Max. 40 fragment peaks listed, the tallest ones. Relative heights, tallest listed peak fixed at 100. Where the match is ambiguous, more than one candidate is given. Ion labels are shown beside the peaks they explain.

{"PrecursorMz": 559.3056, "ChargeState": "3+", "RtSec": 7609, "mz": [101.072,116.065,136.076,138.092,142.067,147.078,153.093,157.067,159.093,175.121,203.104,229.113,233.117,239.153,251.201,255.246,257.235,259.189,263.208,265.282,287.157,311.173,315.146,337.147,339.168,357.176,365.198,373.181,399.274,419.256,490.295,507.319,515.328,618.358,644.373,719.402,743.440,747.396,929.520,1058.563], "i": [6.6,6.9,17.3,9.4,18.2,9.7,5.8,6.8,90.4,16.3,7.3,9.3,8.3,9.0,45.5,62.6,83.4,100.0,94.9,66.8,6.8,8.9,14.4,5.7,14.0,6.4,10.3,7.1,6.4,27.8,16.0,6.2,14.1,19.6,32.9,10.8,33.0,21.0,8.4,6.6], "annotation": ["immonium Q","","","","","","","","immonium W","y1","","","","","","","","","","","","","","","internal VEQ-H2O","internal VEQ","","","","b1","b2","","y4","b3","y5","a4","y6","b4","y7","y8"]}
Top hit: [TMTpro]-NAQEWVEQVIR
P(correct): 99%
Alternative assignments: none in contention
Molecular formula: C68[13C]7H119N19[15N]2O22
Share of listed intensity explained: 34%
Bond coverage: 8 of 10
Taxon: Cricetulus griseus
Residues whose order the peaks leave open: Q8-I10

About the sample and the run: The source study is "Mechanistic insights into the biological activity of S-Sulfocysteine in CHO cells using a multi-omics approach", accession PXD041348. Sample species: Cricetulus griseus. The sample: run type: fraction series; strain: CHO-K1 GS; material: cells; extract: tryptic peptides, high pH reversed-phase fraction; fraction: fraction 3. Digested with trypsin. These spectra were measured on timsTOF Pro.